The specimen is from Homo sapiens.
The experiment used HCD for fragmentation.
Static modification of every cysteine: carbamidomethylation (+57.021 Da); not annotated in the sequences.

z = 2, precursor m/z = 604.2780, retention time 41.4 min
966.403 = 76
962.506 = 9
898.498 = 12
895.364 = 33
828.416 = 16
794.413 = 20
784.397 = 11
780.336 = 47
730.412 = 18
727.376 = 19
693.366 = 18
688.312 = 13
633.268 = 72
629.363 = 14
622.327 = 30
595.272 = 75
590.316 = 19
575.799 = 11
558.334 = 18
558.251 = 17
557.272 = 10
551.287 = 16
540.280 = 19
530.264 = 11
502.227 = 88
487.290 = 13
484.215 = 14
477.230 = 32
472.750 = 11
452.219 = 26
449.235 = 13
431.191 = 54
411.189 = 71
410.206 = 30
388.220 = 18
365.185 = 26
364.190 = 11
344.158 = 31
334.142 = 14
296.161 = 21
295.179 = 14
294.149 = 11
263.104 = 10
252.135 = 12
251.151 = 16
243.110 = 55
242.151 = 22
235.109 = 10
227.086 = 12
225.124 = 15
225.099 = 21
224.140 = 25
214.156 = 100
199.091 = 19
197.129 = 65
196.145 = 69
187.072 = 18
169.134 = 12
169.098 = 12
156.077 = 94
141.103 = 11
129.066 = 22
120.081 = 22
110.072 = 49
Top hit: QIADFMASTSH
Estimated confidence: confident
Other possibilities: none close
Formula: C51H78N14O18S
Error: +6.2 ppm
Matched intensity: 62%
Bonds covered: 9 of 10
Organism: Homo sapiens
Observed mass: 1206.541 Da
Residues whose order the peaks leave open: Q1-I2
Annotated peaks:
* 110.07 = immonium H
* 120.08 = immonium F
* 156.08 = y1
* 187.07 = int(AD)
* 214.16 = a2
* 224.14 = b2-H2O
* 225.10 = y2-H2O
* 225.12 = b2-NH3
* 235.11 = int(DF-CO)
* 242.15 = b2
* 243.11 = y2
* 263.10 = int(DF)
* 295.18 = b3-H2O
* 296.16 = b3-NH3
* 334.14 = int(ADF)
* 344.16 = y3
* 410.21 = b4-H2O
* 411.19 = b4-NH3
* 431.19 = y4
* 484.22 = y5-H2O
* 502.23 = y5
* 557.27 = b5-H2O
* 595.27 = prec-H2O++
* 633.27 = y6
* 688.31 = b6-H2O
* 780.34 = y7
* 895.36 = y8
* 966.40 = y9